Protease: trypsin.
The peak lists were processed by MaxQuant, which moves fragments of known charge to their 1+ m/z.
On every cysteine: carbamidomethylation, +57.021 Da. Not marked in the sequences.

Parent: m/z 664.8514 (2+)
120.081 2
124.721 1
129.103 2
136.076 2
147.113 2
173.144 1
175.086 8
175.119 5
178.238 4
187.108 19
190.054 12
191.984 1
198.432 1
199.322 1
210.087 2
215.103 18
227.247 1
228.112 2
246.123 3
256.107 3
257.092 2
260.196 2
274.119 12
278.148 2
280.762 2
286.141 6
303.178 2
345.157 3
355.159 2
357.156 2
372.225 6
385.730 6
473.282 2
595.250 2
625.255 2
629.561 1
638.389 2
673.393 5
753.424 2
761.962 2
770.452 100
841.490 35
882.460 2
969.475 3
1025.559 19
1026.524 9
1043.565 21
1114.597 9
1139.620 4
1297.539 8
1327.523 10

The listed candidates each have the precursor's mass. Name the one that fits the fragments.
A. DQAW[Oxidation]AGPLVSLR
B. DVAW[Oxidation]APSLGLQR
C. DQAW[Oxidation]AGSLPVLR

B, i.e. DVAW[Oxidation]APSLGLQR. Counting the matched b and y ions gives 1 for A, 12 for B and 1 for C.

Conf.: very likely
Peak labels:
y(1): 175.119
a(2): 187.108
b(2): 215.103
internal AW[Oxidation]-CO: 246.123
internal AW[Oxidation]: 274.119
b(3): 286.141
y(2): 303.178
internal AW[Oxidation]A: 345.157
y(7) 2+: 385.730
y(4): 473.282
y(6): 673.393
y(7)-NH3: 753.424
y(7): 770.452
y(8): 841.490
y(9)-H2O: 1025.559
b(10): 1026.524
y(9): 1043.565
y(10): 1114.597